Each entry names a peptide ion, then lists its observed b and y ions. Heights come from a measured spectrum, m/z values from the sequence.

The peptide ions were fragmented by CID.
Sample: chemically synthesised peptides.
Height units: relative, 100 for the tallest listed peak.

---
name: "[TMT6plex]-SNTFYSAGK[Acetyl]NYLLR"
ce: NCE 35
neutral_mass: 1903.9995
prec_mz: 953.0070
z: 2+
mzs: [288.203, 317.202, 401.287, 431.245, 532.293, 564.350, 614.314, 671.335, 678.393, 679.361, 752.867, 809.409, 842.425, 848.499, 905.520, 929.457, 976.557, 1000.494, 1057.515, 1063.589, 1226.653, 1227.621, 1341.664, 1373.721, 1474.769, 1504.727, 1588.812, 1617.811, 1730.895]
intensities: [2, 9, 7, 22, 35, 11, 5, 2, 21, 75, 48, 2, 88, 12, 56, 56, 41, 40, 19, 100, 99, 71, 22, 54, 27, 18, 25, 16, 25]
label: ["y2", "b1", "y3", "b2", "b3", "y4", "b9²⁺", "b10²⁺", "y5", "b4", "b11²⁺", "b12²⁺", "b5", "y6", "y7", "b6", "y8", "b7", "b8", "y9", "y10", "b9", "b10", "y11", "y12", "b11", "y13", "b12", "b13"]

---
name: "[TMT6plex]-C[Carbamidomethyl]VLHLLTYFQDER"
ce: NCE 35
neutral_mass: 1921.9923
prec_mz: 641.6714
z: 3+
mzs: [304.162, 347.661, 370.210, 390.201, 419.188, 426.752, 429.193, 483.294, 489.269, 533.818, 536.259, 547.247, 592.801, 602.353, 615.349, 661.330, 688.884, 694.315, 717.872, 739.412, 752.913, 810.426, 852.496, 857.379, 874.948, 958.427, 965.580, 1066.628, 1071.510, 1184.595]
intensities: [26, 1, 100, 3, 3, 75, 1, 13, 11, 9, 2, 9, 5, 47, 6, 3, 4, 26, 2, 22, 9, 33, 6, 28, 12, 48, 4, 1, 28, 8]
label: ["y2", "y5²⁺", "b4²⁺", "b1", "y3", "b5²⁺", "y6²⁺", "b6²⁺", "b2", "b7²⁺", "y8²⁺", "y4", "y9²⁺", "b3", "b8²⁺", "y10²⁺", "b9²⁺", "y5", "y11²⁺", "b4", "b10²⁺", "b11²⁺", "b5", "y6", "b12²⁺", "y7", "b6", "b7", "y8", "y9"]

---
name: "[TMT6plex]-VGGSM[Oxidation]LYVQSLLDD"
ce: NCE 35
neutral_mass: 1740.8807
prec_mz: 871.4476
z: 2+
mzs: [362.156, 386.260, 443.282, 475.240, 530.314, 562.272, 677.349, 690.330, 789.399, 790.433, 952.462, 953.496, 1052.565, 1065.546, 1180.623, 1212.582, 1267.655, 1299.614, 1380.740, 1413.657]
intensities: [15, 10, 5, 5, 15, 30, 30, 85, 65, 100, 20, 85, 75, 10, 35, 5, 15, 5, 20, 5]
label: ["y3", "b2", "b3", "y4", "b4", "y5", "b5", "y6", "y7", "b6", "y8", "b7", "b8", "y9", "b9", "y10", "b10", "y11", "b11", "y13"]

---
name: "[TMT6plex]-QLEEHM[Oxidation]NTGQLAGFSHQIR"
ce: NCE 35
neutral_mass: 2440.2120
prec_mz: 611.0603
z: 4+
mzs: [277.164, 288.203, 320.680, 358.229, 394.214, 416.262, 422.725, 433.732, 458.243, 471.313, 507.250, 514.785, 525.928, 553.320, 564.271, 571.614, 578.815, 600.355, 614.795, 640.353, 643.306, 657.849, 675.993, 707.335, 714.871, 718.679, 729.398, 756.374, 763.877, 787.421, 788.388, 799.396, 827.906, 844.442, 866.457, 901.441, 915.480, 944.957, 1028.564]
intensities: [8, 5, 8, 3, 11, 13, 13, 18, 16, 5, 13, 11, 3, 26, 11, 16, 5, 34, 3, 34, 13, 11, 24, 100, 24, 16, 18, 24, 45, 13, 26, 16, 39, 53, 5, 5, 18, 3, 5]
label: ["y4²⁺", "y2", "y5²⁺", "b1", "y6²⁺", "y3", "y7²⁺", "b5²⁺", "y8²⁺", "b2", "b6²⁺", "y9²⁺", "y14³⁺", "y4", "b7²⁺", "y15³⁺", "y10²⁺", "b3", "b8²⁺", "y5", "b9²⁺", "y12²⁺", "b16³⁺", "b10²⁺", "y13²⁺", "b17³⁺", "b4", "b18³⁺", "b11²⁺", "y6", "y14²⁺", "b12²⁺", "b13²⁺", "y7", "b5", "b14²⁺", "y8", "b15²⁺", "y9"]

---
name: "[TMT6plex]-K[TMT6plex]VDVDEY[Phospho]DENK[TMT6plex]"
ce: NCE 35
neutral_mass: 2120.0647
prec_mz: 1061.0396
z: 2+
mzs: [376.276, 489.213, 490.319, 508.313, 572.834, 587.428, 619.361, 660.782, 686.497, 734.388, 751.863, 801.523, 816.384, 873.405, 900.592, 977.418, 1015.619, 1106.460, 1144.661, 1221.487, 1320.556, 1387.691, 1435.583, 1502.718, 1534.651, 1631.761, 1745.804]
intensities: [8, 1, 13, 1, 2, 30, 53, 1, 18, 5, 1, 100, 2, 4, 19, 11, 97, 25, 11, 17, 58, 2, 20, 36, 16, 8, 6]
label: ["y1", "y5²⁺", "y2", "b5²⁺", "b6²⁺", "b1", "y3", "y8²⁺", "b2", "y4", "b8²⁺", "b3", "b9²⁺", "b10²⁺", "b4", "y5", "b5", "y6", "b6", "y7", "y8", "b7", "y9", "b8", "y10", "b9", "b10"]

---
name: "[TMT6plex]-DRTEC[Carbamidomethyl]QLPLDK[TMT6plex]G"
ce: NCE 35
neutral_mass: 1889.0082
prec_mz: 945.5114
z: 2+
mzs: [345.197, 433.297, 501.298, 510.243, 548.324, 566.785, 602.346, 615.311, 661.408, 671.853, 729.366, 731.389, 758.461, 773.416, 871.545, 891.419, 907.995, 999.604, 1019.478, 1132.562, 1159.634, 1229.615, 1288.677, 1342.699, 1389.724, 1457.726, 1545.826]
intensities: [3, 81, 3, 1, 6, 3, 2, 1, 2, 3, 35, 15, 48, 80, 11, 7, 19, 1, 9, 31, 16, 1, 3, 6, 7, 100, 3]
label: ["b1", "y2", "b2", "b6²⁺", "y3", "b7²⁺", "b3", "b8²⁺", "y4", "b9²⁺", "b10²⁺", "b4", "y5", "y11²⁺", "y6", "b5", "b11²⁺", "y7", "b6", "b7", "y8", "b8", "y9", "b9", "y10", "b10", "y11"]